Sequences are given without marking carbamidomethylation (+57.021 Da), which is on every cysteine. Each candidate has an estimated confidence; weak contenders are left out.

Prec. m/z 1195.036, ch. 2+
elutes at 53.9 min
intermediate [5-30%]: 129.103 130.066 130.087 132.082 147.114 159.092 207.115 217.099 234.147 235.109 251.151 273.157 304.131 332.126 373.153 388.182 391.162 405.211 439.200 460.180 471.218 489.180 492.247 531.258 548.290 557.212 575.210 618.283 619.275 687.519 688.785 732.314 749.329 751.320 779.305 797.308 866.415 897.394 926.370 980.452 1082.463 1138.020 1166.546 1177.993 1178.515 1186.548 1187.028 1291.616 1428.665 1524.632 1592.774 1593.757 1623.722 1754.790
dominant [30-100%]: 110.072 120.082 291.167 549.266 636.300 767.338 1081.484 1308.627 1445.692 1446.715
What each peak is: imm(H) (110.072); imm(F) (120.082); y1-H2O (129.103); y1-NH3 (130.087); y1 (147.114); imm(W) (159.092); internal SF-CO (207.115); internal SF-H2O (217.099); y2 (234.147); internal SF (235.109); internal HL (251.151); y3-H2O (273.157); y3 (291.167); b3-H2O (332.126); y4-NH3 (388.182); y4 (405.211); internal WFH (471.218); y5 (492.247); y6-H2O (531.258); y6 (549.266); y7-H2O (618.283); y7-NH3 (619.275); y7 (636.300); y8-H2O (749.329); y8 (767.338); b7-H2O (779.305); b7 (797.308); y9 (866.415); b8-H2O (926.370); y10 (980.452); y11 (1081.484); y12-NH3 (1178.515); y13-NH3 (1291.616); y13 (1308.627); y14-NH3 (1428.665); y14 (1445.692); y15 (1592.774)
Candidate: N(+0.98)SFSSSWFHLNTNVMSGSNGSK
Estimated confidence: almost certain
Other contenders: none found
Modified residues: deamidation on N1
Chemical formula: C102H149N29O36S
Organism: Homo sapiens
Neutral mass: 2388.057 Da
Order not shown by the fragments: N1-W7, L10-N11

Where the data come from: The specimen is from Homo sapiens. The digest was prepared with trypsin. The fragments were produced by HCD.